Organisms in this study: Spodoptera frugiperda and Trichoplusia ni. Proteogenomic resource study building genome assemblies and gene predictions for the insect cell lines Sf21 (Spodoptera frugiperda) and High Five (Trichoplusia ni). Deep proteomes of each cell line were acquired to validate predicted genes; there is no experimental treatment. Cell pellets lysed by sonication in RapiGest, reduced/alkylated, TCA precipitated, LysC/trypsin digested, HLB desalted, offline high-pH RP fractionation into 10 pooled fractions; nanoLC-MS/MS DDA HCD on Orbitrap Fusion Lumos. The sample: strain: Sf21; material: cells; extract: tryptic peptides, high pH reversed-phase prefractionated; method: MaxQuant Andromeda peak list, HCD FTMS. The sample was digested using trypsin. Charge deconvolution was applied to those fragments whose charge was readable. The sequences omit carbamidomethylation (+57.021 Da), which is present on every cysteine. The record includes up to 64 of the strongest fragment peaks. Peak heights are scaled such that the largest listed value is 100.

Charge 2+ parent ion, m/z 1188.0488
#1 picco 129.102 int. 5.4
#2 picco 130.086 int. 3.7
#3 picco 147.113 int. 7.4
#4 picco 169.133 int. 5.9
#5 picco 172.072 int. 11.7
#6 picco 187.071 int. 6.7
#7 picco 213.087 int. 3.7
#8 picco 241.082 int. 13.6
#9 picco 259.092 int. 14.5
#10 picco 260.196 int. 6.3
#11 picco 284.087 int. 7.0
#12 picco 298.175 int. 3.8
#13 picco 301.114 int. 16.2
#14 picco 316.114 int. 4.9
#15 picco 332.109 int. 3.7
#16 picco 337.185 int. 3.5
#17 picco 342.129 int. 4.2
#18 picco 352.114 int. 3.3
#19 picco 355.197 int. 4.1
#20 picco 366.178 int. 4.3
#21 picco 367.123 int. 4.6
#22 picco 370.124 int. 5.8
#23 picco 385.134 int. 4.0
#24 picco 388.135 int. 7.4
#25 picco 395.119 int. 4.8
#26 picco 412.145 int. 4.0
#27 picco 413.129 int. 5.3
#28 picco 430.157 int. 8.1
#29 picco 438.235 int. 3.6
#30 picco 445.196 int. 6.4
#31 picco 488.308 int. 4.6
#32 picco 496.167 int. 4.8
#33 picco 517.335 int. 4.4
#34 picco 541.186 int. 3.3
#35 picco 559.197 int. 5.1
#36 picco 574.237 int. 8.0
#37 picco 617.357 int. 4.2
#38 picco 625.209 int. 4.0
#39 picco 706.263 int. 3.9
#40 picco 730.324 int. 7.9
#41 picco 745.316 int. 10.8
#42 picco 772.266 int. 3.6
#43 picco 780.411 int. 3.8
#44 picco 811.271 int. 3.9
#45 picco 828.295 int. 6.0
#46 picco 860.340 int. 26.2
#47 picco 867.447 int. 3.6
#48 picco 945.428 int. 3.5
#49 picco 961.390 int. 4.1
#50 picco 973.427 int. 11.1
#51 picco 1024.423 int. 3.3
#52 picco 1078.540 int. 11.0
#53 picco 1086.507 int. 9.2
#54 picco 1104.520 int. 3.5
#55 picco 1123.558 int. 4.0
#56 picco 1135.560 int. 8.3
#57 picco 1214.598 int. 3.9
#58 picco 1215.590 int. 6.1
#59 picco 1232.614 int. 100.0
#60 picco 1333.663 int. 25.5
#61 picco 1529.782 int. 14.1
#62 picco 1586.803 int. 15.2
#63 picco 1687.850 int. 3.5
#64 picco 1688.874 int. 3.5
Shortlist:
- NGEEEETGPVTPGPNSYEDILK 99%
Chemical formula: C101H155N25O41
Theoretical neutral mass: 2374.0812 Da
Explained intensity: 69%
Backbone bonds with an ion: 16 of 21
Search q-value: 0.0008
Measured neutral mass: 2374.083 Da
Explained peaks:
129.102: y1-18
130.086: y1-17
147.113: y1
172.072: b2
187.071: int GE
241.082: int EE-18
259.092: int EE
260.196: y2
284.087: b3-17
298.175: int PVT
301.114: b3
316.114: int GEE
355.197: int TGPV
366.178: int PGPN
370.124: int EEE-18
388.135: int EEE
412.145: b4-18
413.129: b4-17
430.157: b4
488.308: y4
541.186: b5-18
559.197: b5
706.263: int PNSYED
772.266: b7-17
780.411: y6
828.295: b8-18
867.447: y7
1024.423: b10-18
1078.540: y9
1135.560: y10
1214.598: y11-18
1215.590: y11-17
1232.614: y11
1333.663: y12
1529.782: y14
1586.803: y15
1687.850: y16